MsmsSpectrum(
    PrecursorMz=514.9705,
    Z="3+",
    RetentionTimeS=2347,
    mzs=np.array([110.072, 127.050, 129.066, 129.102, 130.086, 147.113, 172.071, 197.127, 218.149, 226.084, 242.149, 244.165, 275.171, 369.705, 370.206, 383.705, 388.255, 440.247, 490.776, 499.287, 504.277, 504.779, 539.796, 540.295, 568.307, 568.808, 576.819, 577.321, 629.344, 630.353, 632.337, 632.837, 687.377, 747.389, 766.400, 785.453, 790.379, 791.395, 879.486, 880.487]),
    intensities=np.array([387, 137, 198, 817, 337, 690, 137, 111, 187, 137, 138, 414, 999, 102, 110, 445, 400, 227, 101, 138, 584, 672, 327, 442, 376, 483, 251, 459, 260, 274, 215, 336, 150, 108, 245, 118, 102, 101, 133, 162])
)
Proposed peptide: LRSLQVVDLESRK - 90%
Precursor mass error: +0.5 ppm; Backbone bonds with an ion: 3 of 12; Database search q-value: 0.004; Protein: Integrator complex assembly factor WDR73 (WDR73, Q6P4I2); Residues: 155-167; Taxon: Homo sapiens; Observed mass: 1541.890 Da
Fragment assignments:
129.10  y(1)-H2O
130.09  y(1)-NH3
147.11  y(1)
568.81  b(10)-NH3(2+)
577.32  b(10)(2+)
747.39  y(6)

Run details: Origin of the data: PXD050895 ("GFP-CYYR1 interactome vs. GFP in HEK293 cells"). Biological source: Homo sapiens. The sample: strain: HEK293; material: cell lysate; extract: GFP-Trap affinity pull-down. The digest was prepared with trypsin. Instrument: Q Exactive HF-X (fragmentation by HCD).